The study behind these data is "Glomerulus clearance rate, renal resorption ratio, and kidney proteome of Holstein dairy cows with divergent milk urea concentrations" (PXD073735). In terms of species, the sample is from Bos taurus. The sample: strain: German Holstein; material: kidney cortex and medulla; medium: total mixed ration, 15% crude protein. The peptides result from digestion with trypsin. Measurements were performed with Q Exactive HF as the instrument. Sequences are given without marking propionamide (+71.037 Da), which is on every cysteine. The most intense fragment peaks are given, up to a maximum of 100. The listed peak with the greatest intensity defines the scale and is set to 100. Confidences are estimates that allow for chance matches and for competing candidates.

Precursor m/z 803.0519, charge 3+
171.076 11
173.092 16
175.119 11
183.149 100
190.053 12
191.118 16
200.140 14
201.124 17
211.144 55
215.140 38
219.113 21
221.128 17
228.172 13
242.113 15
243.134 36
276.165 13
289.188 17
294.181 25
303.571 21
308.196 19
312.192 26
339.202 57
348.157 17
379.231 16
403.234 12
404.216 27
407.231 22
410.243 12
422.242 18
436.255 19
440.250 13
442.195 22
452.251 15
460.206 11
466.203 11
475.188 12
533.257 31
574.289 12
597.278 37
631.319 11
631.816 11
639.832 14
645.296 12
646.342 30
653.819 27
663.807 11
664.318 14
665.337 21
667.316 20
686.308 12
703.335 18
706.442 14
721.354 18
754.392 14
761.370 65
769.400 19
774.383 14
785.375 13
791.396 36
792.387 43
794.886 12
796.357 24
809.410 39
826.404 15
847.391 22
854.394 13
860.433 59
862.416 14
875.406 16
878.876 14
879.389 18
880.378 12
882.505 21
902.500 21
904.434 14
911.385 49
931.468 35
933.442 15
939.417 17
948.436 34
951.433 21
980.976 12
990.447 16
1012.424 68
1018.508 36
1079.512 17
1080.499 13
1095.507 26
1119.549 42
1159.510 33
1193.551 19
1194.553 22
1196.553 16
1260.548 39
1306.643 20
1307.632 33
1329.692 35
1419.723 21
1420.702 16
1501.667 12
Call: ATSNGPPLAPLQTFTDEEMM[Oxidation]IK
Match probability: 85%
Other contenders: ATSNGPPLAPLQTFTDEEM[Oxidation]MIK (prob. 5%)
Too few site-determining ions to place the modification firmly.
Precursor error: -4.5 ppm | Explained intensity: 26% | From protein: Short/branched chain specific acyl-CoA dehydrogenase, mitochondrial (ACADSB, Q5EAD4) | Residues: 44-65 | Taxon: Bos taurus | Observed mass: 2406.134 Da | Stretches of unproven order: A1-T2, S3-A9, P10-Q12, E18-M19, M20-K22
Peaks accounted for (best match): 173.09 is b2, 242.11 is b3-H2O, 308.20 is int(PPL), 339.20 is int(PLQ), 379.23 is int(PPLA), 407.23 is y3, 440.25 is int(PLQT), 667.32 is y5, 721.35 is b8-NH3, 792.39 is b9-NH3, 796.36 is y6, 809.41 is b9, 847.39 is y7-CH4SO, 911.39 is y7, 948.44 is y8-CH4SO, 1012.42 is y8, 1095.51 is y9-CH4SO, 1159.51 is y9, 1196.55 is y10-CH4SO, 1260.55 is y10